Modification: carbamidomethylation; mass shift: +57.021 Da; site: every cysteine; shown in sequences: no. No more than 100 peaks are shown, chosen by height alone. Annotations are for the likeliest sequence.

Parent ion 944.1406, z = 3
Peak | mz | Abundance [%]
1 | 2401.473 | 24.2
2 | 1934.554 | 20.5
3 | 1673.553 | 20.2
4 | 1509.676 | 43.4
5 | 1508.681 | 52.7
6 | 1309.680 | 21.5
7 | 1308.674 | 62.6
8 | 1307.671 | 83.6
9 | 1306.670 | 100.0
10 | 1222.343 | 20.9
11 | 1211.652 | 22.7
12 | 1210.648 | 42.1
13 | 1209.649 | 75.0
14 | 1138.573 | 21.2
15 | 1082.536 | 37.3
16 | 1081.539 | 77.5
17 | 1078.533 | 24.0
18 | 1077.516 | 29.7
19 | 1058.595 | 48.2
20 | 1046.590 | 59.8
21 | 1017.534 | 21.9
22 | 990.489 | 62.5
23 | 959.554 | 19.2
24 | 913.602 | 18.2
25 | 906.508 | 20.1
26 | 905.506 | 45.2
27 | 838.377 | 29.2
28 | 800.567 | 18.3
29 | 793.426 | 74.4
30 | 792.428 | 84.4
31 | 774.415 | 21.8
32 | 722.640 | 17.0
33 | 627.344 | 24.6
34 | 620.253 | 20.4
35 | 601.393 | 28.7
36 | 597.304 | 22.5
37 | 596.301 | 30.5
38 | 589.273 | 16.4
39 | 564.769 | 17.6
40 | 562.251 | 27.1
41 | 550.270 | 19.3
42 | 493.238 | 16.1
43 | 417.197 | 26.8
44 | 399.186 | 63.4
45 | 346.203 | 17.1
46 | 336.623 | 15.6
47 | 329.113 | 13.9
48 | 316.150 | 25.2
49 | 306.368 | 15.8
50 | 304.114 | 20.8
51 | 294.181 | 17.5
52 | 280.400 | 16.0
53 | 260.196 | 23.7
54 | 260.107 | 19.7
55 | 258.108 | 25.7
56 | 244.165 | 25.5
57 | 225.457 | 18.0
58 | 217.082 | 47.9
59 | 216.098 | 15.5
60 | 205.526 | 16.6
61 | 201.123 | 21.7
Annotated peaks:
* 260.196 = y2
* 601.393 = y5
* 959.554 = y8
* 1046.590 = y9
* 1209.649 = y10
* 627.344 = b5
* 774.415 = b6
* 990.489 = b8
* 1077.516 = b9
* 1508.681 = b13
* 304.114 = internal-TDS
* 417.197 = internal-STDI
* 1210.648 = y10 M+1
* 1211.652 = y10 M+2
* 1509.676 = b13 M+1
Likeliest peptide: VRLEEFTDSQSTDIYSMQVLEVIK, 0.90
Mods: none; Molecular formula: C124H200N30O43S; Calculated monoisotopic mass: 2829.4106 Da; Precursor error: -3.8 ppm; Observed mass: 2829.400 Da; Residues the ladder does not order: V1-E5, T7-D8, Q10-D13, M17-V19, L20-V22, I23-K24

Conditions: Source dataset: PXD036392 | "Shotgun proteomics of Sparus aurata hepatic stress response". Sample source (organism): Sparus aurata. The enzyme used for digestion was trypsin. Tandem mass spectra were obtained on Q Exactive.